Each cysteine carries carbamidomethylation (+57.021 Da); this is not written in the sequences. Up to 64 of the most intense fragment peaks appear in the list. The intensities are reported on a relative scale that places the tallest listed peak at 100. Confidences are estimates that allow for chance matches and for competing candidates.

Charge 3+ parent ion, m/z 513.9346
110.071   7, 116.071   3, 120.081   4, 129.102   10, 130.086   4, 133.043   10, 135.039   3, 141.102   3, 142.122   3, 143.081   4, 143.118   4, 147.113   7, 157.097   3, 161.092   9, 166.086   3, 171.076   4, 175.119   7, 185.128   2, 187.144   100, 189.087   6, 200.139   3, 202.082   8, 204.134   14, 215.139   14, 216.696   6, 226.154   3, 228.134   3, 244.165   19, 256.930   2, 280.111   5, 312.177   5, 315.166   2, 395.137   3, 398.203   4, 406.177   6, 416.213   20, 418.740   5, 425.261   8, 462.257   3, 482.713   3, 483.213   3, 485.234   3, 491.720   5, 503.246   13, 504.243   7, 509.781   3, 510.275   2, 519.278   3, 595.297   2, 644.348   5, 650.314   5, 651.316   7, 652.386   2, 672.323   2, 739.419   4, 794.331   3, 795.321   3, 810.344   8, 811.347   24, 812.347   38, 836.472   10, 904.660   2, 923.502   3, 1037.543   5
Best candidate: TSSNLNSPSNILHR (firm)
Modifications: none
Molecular formula: C63H106N22O23
Calculated monoisotopic mass: 1538.7801 Da
Mass error: +1.2 ppm
Matched intensity: 21%
Bond coverage: 9 of 13
Source protein: Zinc finger protein sfp1 (A0A0F7SEP2)
Protein positions: 260-273
Precursor neutral mass: 1538.782 Da
Order not fixed by the main ion series: T1-S2, S3-L5, N10-I11
Peaks accounted for:
- 175.12: y(1)
- 312.18: y(2)
- 425.26: y(3)
- 652.39: y(5)
- 739.42: y(6)
- 836.47: y(7)
- 418.74: y(7)²⁺
- 923.50: y(8)
- 462.26: y(8)²⁺
- 1037.54: y(9)
- 519.28: y(9)²⁺
- 189.09: b(2)
- 503.25: b(5)
- 510.28: y(9)-H2O²⁺
- 171.08: b(2)-H2O
- 485.23: b(5)-H2O
- 161.09: a(2)
- 315.17: int SNL
- 110.07: H immonium

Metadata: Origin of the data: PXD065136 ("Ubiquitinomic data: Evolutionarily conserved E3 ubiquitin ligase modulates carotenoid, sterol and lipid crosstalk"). Organism of origin: Phaffia rhodozyma. Sample details: strain: CBS 6938; genotype: wild type; material: cells; time: 12 h culture; extract: K-ε-GG ubiquitin remnant peptide enrichment. The proteins had been digested by trypsin. Instrument used: Q Exactive HF-X. Fragmentation used: HCD.